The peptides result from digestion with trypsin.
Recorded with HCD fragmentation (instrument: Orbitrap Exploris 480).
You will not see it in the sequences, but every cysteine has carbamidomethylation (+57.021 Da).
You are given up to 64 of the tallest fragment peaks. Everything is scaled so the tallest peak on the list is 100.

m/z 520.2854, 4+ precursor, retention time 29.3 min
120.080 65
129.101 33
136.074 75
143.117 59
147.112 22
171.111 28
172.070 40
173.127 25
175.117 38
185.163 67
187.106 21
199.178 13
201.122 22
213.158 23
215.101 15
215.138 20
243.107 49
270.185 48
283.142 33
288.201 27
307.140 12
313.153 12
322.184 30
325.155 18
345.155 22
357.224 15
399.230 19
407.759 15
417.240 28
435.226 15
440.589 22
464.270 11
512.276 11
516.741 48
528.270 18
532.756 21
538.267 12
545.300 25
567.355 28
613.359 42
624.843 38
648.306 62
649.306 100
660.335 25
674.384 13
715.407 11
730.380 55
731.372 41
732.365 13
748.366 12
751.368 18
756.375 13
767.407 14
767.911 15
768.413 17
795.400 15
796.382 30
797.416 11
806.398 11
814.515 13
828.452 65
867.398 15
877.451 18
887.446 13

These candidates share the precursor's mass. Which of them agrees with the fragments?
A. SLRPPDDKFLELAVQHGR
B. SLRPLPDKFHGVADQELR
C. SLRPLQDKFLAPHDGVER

Option B, SLRPLPDKFHGVADQELR. b and y ions with a match: 3 for A, 14 for B and 5 for C.

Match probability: 99%
Peaks accounted for:
175.12 → y1
288.20 → y2
417.24 → y3
545.30 → y4
660.34 → y5
731.37 → y6
887.45 → y8
756.38 → y13^2+
201.12 → b2
357.22 → b3
567.36 → b5
624.84 → b11^2+
674.38 → b12^2+
767.41 → b14^2+
399.23 → y3-H2O
528.27 → y4-NH3
435.23 → y8-H2O^2+
173.13 → a2
120.08 → F immonium
767.91 → b14^2+ 13C
768.41 → b14^2+ 13C2